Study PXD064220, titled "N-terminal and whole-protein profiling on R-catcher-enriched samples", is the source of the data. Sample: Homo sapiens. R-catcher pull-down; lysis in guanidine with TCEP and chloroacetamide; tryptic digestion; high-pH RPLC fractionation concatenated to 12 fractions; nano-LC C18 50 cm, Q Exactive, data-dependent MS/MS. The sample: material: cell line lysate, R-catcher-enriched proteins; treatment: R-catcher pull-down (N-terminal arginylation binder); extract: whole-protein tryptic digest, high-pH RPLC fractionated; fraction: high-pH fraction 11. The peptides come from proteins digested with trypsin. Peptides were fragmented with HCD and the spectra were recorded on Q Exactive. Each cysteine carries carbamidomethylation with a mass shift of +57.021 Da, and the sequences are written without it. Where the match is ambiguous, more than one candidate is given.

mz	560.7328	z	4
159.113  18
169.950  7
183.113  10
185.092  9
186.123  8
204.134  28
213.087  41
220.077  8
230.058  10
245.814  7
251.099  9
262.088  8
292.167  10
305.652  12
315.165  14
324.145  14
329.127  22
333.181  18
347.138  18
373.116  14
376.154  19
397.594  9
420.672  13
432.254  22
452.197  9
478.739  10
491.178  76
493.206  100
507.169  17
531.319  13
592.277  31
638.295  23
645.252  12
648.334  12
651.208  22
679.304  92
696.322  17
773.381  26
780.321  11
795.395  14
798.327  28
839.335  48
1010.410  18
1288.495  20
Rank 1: YKCSVCPDYDLCSVCEGK
Estimated confidence: firm
Other possibilities: n/a
PTMs: only the fixed ones; Error: -1.5 ppm; Bond coverage: 12 of 17; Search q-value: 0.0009; Observed mass: 2238.902 Da; Residues the ladder does not order: Y1-K2, S4-V5, P7-D8, Y9-D10, G17-K18
Fragment ions:
  185.092 int PD-CO
  186.123 y2-H2O+
  204.134 y2+
  213.087 int PD
  292.167 b2+
  315.165 y3-H2O+
  329.127 int CSV-H2O
  333.181 y3+
  347.138 int CSV
  373.116 int CPD
  452.197 b3+
  491.178 int PDYD
  493.206 y4+
  507.169 int CSVC
  592.277 y5+
  638.295 b5+
  679.304 y6+
  780.321 b6-H2O+
  798.327 b6+
  839.335 y7+
  1010.410 b8+
  1288.495 b10+